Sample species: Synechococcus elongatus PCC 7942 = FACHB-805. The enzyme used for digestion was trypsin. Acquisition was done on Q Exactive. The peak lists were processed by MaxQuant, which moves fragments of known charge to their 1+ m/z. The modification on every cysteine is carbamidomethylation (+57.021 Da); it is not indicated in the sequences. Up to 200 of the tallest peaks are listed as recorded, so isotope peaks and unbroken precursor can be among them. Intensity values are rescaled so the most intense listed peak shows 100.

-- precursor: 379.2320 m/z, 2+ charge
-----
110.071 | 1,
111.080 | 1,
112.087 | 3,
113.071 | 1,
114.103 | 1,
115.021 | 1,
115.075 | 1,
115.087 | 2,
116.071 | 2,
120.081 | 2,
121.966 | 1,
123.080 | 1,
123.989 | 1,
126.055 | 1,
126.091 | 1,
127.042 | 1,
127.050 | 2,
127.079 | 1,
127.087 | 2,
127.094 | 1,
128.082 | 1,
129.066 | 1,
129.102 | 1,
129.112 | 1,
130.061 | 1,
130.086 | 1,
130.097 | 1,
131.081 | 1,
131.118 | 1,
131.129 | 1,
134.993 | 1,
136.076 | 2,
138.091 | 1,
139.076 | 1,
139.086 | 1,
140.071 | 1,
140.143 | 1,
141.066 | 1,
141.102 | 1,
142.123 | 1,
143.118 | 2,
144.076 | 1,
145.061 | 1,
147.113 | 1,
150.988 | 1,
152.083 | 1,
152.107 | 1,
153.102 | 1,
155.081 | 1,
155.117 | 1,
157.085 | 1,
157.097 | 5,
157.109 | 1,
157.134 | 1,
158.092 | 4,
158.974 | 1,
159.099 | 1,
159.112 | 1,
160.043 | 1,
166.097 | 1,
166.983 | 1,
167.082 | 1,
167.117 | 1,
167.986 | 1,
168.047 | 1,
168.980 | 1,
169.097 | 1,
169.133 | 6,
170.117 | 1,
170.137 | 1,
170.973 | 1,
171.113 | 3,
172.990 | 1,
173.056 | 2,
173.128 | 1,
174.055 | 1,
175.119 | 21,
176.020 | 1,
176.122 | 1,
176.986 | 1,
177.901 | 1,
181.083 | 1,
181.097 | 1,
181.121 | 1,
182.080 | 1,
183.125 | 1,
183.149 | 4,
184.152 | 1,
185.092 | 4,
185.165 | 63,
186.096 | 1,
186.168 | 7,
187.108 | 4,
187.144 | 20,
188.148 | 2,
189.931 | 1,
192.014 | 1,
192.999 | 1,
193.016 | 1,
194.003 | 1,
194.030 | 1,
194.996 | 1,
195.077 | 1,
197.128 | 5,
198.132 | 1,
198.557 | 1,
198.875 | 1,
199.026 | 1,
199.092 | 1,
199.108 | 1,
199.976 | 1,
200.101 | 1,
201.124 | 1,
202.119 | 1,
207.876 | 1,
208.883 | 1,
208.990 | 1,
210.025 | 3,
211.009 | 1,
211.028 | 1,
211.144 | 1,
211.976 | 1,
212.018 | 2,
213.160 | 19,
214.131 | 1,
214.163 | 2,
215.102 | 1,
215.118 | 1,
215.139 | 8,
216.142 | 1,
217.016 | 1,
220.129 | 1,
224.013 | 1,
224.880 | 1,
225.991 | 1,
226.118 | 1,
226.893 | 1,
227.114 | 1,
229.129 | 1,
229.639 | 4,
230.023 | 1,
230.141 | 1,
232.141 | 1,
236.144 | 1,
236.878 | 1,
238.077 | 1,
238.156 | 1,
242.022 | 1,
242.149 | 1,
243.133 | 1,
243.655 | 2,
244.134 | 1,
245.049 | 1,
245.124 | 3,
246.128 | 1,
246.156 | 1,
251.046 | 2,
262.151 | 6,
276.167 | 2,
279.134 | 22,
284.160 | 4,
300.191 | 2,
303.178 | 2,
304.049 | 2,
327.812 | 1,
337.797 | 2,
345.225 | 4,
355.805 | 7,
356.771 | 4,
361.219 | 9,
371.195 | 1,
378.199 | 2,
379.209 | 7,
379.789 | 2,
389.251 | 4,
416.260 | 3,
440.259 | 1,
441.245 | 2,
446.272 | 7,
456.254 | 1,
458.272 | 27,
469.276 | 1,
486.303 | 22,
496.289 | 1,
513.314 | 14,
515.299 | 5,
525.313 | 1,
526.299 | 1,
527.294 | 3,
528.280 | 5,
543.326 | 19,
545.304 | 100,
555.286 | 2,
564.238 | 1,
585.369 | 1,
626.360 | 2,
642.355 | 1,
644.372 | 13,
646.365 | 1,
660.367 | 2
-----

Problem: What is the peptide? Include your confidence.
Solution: LVSPVSR, probability 0.99

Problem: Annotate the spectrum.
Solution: 112.087: imm(R-NH3) | 129.112: imm(R) | 157.097: internal SP-CO | 157.109: y1-H2O | 158.092: y1-NH3 | 159.112: internal VS-CO | 167.082: internal SP-H2O | 169.097: internal VS-H2O | 169.133: internal PV-CO | 170.137: internal PV-CO M+1 | 175.119: y1 | 176.122: y1 M+1 | 185.092: internal SP | 185.165: a2 | 186.096: internal SP M+1 | 186.168: a2 M+1 | 187.108: internal VS | 197.128: internal PV | 198.132: internal PV M+1 | 213.160: b2 | 214.163: b2 M+1 | 229.639: y4^2 | 230.141: y4^2 M+1 | 245.124: y2-NH3 | 246.128: y2-NH3 M+1 | 262.151: y2 | 284.160: internal VSP | 300.191: b3 | 361.219: y3 | 371.195: internal SPVS | 440.259: y4-H2O | 441.245: y4-NH3 | 458.272: y4 | 527.294: y5-H2O | 528.280: y5-NH3 | 545.304: y5 | 626.360: y6-H2O | 644.372: y6

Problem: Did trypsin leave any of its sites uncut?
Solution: Missed sites: 0.

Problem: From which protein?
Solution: Nitrate import permease protein NrtB (nrtB, P38044), residues 273 to 279.